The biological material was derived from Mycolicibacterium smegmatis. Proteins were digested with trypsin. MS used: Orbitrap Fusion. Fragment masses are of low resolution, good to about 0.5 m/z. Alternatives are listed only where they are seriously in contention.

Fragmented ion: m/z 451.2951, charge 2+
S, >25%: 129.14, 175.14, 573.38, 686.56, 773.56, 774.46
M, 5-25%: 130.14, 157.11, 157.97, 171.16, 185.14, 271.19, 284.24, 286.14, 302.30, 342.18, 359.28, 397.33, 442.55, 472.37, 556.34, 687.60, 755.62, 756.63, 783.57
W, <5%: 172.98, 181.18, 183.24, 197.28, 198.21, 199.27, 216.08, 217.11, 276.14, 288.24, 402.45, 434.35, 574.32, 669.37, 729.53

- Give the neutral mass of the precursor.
  By the relation M = (m/z − 1.00728) × 2, M is 900.576 Da.

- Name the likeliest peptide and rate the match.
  {"KSLTLALR": "99%"}

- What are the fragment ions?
  y1-H2O+ 157.11, y1+ 175.14, b2-H2O+ 198.21, b2-NH3+ 199.27, b2+ 216.08, y2-NH3+ 271.19, y2+ 288.24, y3-NH3+ 342.18, y3+ 359.28, y4+ 472.37, y5-NH3+ 556.34, y5+ 573.38, y5+ 13C 574.32, y6-NH3+ 669.37, y6+ 686.56, y6+ 13C 687.60, y7+ 773.56, y7+ 13C 774.46

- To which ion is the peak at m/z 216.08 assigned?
  You are looking at b2+ at m/z 216.08, which corresponds to the first 2 residues (KS), charge 1+.

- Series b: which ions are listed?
  b2.

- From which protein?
  Phenylalanine--tRNA ligase beta subunit (pheT, I7G3K9), residues 791 to 798.

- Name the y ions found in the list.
  y1, y2, y3, y4, y5, y6 and y7.